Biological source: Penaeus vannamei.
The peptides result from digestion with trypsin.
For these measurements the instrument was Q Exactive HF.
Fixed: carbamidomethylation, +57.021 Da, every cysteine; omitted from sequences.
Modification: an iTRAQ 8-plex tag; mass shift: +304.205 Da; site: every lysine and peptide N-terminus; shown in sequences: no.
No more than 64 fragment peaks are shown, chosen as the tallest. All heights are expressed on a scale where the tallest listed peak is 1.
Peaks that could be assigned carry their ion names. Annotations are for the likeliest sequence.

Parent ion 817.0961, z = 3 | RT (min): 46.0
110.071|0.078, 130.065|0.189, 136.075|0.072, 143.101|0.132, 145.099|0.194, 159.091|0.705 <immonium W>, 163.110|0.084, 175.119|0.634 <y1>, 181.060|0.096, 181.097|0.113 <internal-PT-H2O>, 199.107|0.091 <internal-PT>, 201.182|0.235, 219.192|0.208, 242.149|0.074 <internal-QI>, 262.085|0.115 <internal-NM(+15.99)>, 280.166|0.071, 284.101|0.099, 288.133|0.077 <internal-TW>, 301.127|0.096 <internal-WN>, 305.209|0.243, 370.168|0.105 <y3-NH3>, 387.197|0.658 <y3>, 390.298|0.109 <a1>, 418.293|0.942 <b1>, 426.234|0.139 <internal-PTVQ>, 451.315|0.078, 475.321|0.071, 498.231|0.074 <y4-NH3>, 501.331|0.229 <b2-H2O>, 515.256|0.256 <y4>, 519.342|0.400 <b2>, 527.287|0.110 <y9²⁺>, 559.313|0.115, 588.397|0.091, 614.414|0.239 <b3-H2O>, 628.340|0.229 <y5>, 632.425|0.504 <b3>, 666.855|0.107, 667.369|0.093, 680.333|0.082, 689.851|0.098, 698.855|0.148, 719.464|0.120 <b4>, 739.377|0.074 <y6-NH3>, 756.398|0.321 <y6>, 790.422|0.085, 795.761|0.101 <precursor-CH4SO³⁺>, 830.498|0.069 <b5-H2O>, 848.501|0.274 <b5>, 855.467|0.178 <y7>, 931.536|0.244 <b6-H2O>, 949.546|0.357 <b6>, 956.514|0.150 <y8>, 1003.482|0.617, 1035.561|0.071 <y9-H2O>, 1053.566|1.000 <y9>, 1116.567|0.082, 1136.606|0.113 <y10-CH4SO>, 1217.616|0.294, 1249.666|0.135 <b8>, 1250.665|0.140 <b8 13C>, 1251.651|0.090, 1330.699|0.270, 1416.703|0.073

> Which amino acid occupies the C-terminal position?
Residue: arginine (R).

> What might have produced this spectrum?
ITISETWNM(+15.99)PTVQIQPDR [almost certain, 99%]

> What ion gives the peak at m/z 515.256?
The ion observed at m/z 515.256 is y4. It represents the last 4 residues (QPDR), charge 1+.

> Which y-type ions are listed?
y1, y3, y4, y5, y6, y7, y8 and y9.

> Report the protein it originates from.
Putative basement membrane-specific heparan sulfate proteoglycan core protein isoform X11 (C7M84_005268, A0A3R7SUV3), residues 898 to 915.

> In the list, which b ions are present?
b1, b2, b3, b4, b5, b6 and b8.